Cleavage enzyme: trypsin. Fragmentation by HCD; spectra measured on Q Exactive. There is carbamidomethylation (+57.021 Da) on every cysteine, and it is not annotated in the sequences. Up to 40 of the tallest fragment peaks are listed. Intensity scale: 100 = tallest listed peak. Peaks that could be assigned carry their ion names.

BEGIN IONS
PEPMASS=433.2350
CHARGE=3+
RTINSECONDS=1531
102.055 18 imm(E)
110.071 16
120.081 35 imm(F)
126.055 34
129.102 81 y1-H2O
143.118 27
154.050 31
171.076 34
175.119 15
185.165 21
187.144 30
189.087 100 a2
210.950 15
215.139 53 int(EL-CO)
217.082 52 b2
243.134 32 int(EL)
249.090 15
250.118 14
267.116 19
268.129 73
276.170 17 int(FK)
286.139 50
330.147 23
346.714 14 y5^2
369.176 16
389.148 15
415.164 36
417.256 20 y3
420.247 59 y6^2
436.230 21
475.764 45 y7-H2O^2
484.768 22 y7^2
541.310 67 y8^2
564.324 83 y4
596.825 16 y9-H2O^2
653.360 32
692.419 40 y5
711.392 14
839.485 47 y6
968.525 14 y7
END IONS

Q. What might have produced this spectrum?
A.
* SELEFKFNRK [firm]

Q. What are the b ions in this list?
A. b2.

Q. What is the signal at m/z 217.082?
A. That's b2 at m/z 217.082, in other words the first 2 residues (SE), charge 1+.